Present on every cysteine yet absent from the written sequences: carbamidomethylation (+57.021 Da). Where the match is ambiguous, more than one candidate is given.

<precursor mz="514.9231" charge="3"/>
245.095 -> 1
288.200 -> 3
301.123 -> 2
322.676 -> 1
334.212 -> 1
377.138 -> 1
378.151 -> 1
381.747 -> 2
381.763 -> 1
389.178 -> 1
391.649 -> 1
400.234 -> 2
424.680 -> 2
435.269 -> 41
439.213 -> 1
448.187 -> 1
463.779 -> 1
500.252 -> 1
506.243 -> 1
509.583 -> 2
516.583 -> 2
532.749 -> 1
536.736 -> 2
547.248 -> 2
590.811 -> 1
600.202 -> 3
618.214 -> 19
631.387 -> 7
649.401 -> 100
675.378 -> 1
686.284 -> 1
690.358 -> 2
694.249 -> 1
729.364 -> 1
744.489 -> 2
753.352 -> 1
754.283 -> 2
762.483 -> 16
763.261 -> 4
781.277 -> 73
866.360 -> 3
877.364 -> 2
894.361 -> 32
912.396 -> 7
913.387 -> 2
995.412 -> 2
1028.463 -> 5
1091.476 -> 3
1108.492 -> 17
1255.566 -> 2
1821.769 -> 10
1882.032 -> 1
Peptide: YHSDDYIK(hib)FLR, high
Molecular formula: C72H103N17O21; Monoisotopic mass: 1541.7514 Da; Precursor mass error: -2.6 ppm; Backbone bonds with an ion: 6 of 10; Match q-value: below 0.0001; Species: Mus musculus; Neutral mass: 1541.747 Da; Residues whose order the peaks leave open: H2-D5, L10-R11
Annotation: 288.20: y2; 381.75: y5++; 435.27: y3; 600.20: b5-H2O; 618.21: b5; 631.39: y4-H2O; 649.40: y4; 690.36: y10++; 762.48: y5; 763.26: b6-H2O; 781.28: b6; 866.36: a7; 894.36: b7; 1091.48: b8-NH3; 1108.49: b8; 1255.57: b9

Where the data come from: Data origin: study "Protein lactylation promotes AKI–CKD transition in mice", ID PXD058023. Sample source (organism): Mus musculus. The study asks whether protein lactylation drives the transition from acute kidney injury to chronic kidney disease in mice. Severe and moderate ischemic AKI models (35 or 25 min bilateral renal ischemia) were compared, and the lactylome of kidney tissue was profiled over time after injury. Recorded for this sample: material: kidney. The proteins had been digested by trypsin. Instrument used: timsTOF Pro. Fragment peaks have been charge-reduced to 1+ wherever their charge could be determined.